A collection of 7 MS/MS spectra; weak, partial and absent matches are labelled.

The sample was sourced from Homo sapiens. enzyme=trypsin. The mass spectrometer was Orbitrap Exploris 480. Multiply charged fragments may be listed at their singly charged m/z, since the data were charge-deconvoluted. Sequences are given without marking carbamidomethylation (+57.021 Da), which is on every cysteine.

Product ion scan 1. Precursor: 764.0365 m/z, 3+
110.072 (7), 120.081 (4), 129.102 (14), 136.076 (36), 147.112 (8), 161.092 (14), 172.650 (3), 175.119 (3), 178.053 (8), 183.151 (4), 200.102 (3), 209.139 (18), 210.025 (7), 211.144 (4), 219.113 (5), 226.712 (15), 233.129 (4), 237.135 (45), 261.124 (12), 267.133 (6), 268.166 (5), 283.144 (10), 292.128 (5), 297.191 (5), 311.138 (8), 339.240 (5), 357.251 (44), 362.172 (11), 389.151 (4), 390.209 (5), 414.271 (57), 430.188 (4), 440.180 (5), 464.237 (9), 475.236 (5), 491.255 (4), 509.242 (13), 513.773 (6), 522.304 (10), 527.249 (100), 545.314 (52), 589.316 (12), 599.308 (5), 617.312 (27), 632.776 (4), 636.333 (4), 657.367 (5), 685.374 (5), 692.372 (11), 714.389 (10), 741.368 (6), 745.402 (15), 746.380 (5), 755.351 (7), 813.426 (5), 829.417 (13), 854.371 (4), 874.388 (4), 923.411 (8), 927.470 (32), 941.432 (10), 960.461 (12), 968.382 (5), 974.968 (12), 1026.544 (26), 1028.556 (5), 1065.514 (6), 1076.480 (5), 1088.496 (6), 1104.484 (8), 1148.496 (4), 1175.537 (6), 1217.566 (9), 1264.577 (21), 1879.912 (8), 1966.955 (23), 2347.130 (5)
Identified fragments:
161.09 y2
968.38 y10
1264.58 y13
632.78 y13^2
941.43 y18^2
522.30 b5
685.37 b6
813.43 b7
927.47 b8
464.24 b8^2
1026.54 b9
513.77 b9^2
1879.91 b18
1966.96 b19
1065.51 b20^2
974.97 b19-H2O^2
268.17 int VPA
297.19 int PAK
110.07 imm H
136.08 imm Y
Proposed peptide: LHSAIYQNVPAKPGACGDSYAA
Estimated confidence: 0.90

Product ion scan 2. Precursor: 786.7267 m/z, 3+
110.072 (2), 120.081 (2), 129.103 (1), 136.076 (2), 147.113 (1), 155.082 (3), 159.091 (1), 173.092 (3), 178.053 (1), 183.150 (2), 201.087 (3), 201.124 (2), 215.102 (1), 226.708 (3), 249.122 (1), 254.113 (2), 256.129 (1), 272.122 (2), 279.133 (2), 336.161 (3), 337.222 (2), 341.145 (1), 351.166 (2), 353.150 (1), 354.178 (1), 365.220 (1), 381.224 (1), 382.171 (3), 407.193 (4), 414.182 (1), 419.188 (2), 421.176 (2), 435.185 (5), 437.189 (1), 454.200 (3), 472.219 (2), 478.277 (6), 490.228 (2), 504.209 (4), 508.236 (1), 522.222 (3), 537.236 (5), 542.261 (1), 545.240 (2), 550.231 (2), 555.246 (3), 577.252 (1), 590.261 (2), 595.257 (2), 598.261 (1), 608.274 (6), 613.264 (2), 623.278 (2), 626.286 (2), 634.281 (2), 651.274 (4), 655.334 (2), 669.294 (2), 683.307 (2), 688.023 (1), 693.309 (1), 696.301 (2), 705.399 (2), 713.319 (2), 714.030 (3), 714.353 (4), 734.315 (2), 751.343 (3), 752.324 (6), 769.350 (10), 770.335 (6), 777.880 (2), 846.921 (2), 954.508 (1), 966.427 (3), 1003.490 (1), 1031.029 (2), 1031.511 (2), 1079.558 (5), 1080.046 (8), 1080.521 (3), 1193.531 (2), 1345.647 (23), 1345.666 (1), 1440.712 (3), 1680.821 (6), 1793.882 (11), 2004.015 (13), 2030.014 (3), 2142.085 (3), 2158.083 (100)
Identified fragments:
147.11 y1
381.22 y3
478.28 y4
705.40 y7
846.92 y15^2
1793.88 y16
2004.02 y18
1031.03 y19^2
2158.08 y20
1079.56 y20^2
201.09 b2
129.10 y1-H2O
173.09 a2
155.08 int PG
249.12 int TF
365.22 int PGPI
110.07 imm H
120.08 imm F
Proposed peptide: AEPGPITNQTFLCSHGGIPPHK
Estimated confidence: 0.90

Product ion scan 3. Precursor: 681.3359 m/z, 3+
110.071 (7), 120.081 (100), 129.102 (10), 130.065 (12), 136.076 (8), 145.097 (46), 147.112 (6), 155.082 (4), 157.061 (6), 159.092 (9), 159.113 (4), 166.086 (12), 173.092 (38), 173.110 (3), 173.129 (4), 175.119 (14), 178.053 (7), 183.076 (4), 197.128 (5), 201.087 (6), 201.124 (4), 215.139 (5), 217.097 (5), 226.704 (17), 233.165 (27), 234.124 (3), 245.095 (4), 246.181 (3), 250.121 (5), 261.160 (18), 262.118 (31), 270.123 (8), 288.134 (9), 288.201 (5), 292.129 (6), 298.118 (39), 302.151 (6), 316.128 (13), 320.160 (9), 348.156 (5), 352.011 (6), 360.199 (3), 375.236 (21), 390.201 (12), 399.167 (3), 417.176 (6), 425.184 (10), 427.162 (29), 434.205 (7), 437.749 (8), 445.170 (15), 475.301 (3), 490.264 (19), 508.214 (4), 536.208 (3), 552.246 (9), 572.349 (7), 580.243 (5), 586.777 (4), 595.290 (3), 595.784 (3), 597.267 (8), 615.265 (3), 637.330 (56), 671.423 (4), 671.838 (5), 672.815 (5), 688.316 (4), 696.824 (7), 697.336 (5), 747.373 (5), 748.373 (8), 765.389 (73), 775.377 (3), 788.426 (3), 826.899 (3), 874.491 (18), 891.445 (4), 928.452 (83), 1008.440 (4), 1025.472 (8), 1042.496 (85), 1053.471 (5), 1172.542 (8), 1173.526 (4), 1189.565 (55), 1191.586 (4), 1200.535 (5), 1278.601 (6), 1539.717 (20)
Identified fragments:
147.11 y1
246.18 y2
874.49 y8
437.75 y8^2
1191.59 y11
1278.60 y12
696.82 y13^2
1539.72 y14
826.90 y15^2
261.16 b2
390.20 b3
1053.47 b9
129.10 y1-H2O
688.32 y13-NH3^2
747.37 b6-NH3
233.17 a2
110.07 imm H
120.08 imm F
Proposed peptide: LFEIFNSDSDPHGISHVK
Estimated confidence: 0.95

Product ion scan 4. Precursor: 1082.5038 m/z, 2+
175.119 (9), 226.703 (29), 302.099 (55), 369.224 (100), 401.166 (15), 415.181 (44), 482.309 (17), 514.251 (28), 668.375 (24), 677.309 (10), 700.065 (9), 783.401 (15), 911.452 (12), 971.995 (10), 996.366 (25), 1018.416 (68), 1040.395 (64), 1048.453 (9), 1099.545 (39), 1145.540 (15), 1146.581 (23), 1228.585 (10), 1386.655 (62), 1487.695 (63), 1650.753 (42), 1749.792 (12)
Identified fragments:
175.12 y1
369.22 y3
482.31 y4
668.38 y6
783.40 y7
911.45 y8
1099.55 y10
1228.59 y11
1386.66 y13
1487.70 y14
1650.75 y15
302.10 b3
415.18 b4
514.25 b5
677.31 b6
Proposed peptide: DGEIVYTGTESTQN(deam)GELPPR
Estimated confidence: 0.99

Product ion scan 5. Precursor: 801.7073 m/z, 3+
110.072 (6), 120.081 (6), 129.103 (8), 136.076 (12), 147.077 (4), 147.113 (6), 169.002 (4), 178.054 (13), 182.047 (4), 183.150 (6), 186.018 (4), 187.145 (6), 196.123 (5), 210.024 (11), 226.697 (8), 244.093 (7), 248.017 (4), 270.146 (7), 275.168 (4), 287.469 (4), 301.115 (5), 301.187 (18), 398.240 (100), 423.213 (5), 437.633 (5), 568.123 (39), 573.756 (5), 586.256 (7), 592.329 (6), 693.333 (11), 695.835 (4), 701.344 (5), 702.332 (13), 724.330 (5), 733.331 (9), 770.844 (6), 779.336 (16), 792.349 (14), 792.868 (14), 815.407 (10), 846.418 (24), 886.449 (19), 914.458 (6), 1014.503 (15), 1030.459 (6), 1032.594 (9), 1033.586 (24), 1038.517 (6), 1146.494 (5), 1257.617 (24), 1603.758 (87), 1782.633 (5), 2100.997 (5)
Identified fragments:
147.11 y1
301.19 y3
398.24 y4
815.41 y8
886.45 y9
1014.50 y11
693.33 y14^2
586.26 b5
733.33 b6
846.42 b7
129.10 y1-H2O
770.84 y16-NH3^2
301.12 int N(deam)GQ
110.07 imm H
120.08 imm F
136.08 imm Y
Proposed peptide: GDLHYFIN(deam)GQDQGAACSGLPPGK
Estimated confidence: 0.80

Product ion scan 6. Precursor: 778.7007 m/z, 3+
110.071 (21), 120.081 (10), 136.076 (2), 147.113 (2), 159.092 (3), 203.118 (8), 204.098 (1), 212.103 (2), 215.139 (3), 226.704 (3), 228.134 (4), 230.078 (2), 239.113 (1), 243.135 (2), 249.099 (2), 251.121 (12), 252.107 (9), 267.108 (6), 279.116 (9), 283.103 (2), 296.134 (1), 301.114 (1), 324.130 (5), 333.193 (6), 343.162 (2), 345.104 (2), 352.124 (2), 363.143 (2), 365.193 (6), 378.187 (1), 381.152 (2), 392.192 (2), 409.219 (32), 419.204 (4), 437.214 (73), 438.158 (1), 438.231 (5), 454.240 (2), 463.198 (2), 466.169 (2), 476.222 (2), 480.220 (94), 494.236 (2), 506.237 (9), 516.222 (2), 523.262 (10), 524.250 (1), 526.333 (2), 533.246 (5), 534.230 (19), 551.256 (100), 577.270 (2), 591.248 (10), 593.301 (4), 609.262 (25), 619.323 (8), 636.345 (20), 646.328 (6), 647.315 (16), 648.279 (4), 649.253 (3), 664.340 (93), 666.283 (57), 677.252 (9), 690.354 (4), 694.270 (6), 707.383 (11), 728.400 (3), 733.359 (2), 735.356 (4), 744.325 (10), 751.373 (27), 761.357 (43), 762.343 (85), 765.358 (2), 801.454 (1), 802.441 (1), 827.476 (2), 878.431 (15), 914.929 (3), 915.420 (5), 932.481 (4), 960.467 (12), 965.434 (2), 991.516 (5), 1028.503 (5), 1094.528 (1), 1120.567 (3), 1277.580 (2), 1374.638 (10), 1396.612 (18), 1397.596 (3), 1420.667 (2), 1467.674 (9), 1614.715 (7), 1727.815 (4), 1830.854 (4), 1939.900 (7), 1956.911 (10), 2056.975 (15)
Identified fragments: no assignments
Proposed peptide: unknown

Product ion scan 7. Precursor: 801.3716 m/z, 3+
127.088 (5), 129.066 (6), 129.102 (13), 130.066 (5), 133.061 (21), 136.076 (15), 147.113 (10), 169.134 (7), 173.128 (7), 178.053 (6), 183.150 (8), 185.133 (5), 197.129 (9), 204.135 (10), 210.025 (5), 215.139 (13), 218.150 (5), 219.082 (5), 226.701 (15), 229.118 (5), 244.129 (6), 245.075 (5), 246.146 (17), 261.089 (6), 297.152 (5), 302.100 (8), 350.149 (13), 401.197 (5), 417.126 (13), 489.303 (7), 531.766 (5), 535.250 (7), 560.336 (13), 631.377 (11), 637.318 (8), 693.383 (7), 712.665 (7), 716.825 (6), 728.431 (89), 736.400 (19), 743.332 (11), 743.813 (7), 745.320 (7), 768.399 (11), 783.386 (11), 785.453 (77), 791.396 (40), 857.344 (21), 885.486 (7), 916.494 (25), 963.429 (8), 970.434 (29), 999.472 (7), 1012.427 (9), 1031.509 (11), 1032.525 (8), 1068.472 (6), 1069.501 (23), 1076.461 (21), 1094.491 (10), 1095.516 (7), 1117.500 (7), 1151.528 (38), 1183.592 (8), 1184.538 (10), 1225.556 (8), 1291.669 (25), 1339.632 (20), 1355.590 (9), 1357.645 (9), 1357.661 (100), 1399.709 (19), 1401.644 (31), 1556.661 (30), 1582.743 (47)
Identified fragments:
147.11 y1
218.15 y2
489.30 y5
560.34 y6
631.38 y7
728.43 y8
785.45 y9
916.49 y10
1031.51 y11
129.07 b2
857.34 b8
970.43 b9
1069.50 b10
535.25 b10^2
1184.54 b11
129.10 y1-H2O
244.13 int AAT
302.10 int ADD
417.13 int DGED
Proposed peptide: GADDTM(ox)HILVDGEDMGPAATGIAK via the M+1 peak
Estimated confidence: 0.98